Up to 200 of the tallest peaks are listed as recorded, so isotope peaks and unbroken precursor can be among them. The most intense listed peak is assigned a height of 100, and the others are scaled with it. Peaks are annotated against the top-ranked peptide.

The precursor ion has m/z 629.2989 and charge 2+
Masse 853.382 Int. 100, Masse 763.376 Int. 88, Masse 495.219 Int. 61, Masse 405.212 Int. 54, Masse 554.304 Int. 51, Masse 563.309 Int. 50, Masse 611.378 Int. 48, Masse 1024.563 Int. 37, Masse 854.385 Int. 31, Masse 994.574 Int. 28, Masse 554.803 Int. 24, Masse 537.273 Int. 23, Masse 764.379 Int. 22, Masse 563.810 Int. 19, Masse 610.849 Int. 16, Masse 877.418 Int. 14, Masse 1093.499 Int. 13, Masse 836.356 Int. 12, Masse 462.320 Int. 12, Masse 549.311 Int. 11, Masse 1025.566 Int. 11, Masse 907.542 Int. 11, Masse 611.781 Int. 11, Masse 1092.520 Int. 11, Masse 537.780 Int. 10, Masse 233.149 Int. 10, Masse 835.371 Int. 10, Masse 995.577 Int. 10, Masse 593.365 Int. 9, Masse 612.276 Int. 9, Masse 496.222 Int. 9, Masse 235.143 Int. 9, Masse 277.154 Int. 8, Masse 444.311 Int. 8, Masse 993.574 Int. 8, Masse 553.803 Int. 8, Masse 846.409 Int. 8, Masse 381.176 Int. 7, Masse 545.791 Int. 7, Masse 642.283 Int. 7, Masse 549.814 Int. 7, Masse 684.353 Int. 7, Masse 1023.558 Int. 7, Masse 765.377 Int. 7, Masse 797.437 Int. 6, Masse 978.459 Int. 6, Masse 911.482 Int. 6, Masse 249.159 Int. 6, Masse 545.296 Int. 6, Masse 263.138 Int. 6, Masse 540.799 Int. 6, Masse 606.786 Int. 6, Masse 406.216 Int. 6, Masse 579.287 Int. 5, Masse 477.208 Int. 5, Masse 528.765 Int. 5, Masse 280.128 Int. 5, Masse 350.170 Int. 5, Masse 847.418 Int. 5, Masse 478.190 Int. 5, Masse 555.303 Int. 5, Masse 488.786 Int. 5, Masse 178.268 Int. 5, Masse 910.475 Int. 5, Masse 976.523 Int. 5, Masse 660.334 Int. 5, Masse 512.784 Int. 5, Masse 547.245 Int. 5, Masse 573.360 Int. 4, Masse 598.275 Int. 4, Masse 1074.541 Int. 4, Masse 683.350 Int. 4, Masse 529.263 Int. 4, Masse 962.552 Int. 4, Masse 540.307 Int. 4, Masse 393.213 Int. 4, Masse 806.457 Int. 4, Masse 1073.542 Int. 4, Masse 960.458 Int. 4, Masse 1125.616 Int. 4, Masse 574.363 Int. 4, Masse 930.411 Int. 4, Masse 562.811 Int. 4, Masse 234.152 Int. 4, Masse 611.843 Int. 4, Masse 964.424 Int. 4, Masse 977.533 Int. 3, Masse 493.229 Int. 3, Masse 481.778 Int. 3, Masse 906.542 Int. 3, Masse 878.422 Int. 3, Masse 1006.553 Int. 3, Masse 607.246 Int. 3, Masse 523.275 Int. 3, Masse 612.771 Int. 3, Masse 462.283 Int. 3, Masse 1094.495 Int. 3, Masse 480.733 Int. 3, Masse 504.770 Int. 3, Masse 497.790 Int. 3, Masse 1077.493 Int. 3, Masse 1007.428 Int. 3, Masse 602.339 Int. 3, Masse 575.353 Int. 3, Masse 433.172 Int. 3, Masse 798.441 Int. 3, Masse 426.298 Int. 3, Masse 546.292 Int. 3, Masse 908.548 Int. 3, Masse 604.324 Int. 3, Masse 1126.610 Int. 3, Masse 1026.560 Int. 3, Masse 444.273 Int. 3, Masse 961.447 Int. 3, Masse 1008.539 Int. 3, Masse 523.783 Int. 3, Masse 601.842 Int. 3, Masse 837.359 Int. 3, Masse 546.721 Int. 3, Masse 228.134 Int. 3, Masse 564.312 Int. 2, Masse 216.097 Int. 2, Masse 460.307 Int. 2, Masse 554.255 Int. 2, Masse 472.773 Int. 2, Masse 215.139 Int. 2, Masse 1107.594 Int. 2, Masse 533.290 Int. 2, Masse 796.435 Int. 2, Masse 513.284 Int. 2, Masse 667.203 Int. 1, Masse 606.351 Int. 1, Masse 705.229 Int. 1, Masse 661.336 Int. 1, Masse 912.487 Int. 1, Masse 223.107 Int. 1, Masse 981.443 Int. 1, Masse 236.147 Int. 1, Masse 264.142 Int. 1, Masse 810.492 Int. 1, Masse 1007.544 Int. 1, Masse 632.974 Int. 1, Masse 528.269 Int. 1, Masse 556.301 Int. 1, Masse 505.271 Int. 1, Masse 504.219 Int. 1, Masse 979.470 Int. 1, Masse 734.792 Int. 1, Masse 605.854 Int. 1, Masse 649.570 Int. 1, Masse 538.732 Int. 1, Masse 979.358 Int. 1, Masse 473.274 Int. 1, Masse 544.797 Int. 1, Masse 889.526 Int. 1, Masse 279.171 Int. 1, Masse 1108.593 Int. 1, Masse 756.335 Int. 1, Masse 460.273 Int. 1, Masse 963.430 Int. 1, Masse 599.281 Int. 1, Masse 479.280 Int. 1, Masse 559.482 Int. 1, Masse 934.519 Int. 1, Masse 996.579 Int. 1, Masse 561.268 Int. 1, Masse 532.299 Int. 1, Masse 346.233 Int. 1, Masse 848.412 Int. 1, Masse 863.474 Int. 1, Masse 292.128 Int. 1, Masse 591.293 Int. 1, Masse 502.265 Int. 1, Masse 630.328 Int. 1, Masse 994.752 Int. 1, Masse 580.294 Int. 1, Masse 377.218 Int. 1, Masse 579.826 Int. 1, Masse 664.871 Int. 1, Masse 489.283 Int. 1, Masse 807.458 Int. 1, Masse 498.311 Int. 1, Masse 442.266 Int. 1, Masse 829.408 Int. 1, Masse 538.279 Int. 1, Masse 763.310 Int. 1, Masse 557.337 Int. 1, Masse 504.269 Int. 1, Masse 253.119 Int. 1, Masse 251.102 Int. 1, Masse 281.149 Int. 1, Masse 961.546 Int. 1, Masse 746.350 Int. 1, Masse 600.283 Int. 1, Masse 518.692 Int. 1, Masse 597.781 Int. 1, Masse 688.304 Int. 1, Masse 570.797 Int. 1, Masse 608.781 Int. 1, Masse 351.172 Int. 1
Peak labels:
280.128  y2 +NF
381.176  y3 +T
495.219  y4 +N
642.283  y5 +F
756.335  y6 +N
853.382  y7 +P
981.443  y8 +Q
277.154  b2 +LY
405.212  b3 +Q
502.265  b4 +P
763.376  b6 +NF
877.418  b7 +N
978.459  b8 +T
477.208  y4-H2O
478.190  y4-NH3
835.371  y7-H2O
836.356  y7-NH3
963.430  y8-H2O
746.350  b6-NH3
960.458  b8-H2O
961.447  b8-NH3
249.159  a2
377.218  a3
216.097  int. NT
292.128  int. YQ
688.304  int. PNFNTN
406.216  b3 13C
496.222  y4 13C
764.379  b6 13C
765.377  b6 13C2
837.359  y7-NH3 13C
854.385  y7 13C
878.422  b7 13C
979.470  b8 13C
Top candidate: LYQPNFNTNF - 0.99
Cleavages seen: 7 of 9 | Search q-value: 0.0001 | Source protein: Cytoplasmic FMR1-interacting protein 1 (CYFIP1, Q7L576) | Location: 37-46 | Observed mass: 1256.583 Da
Another precursor seems to contribute: VYSPHVLNLTL, charge 2, m/z 628.36; its peaks: y2 233.149, b2 263.138, y3 346.233, b3 350.170, y4 460.273, y5 573.360, b6 683.350, b7 796.435, y8 906.542, b8 910.475, y9 993.574, b9 1023.558

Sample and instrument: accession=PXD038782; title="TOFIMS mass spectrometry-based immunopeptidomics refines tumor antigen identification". Species sampled: Homo sapiens. The sample: extract: HLA ligand immunoaffinity purification; method: Orbitrap Fusion Lumos DDA. Prep note: protease digestion skipped. These are CID spectra.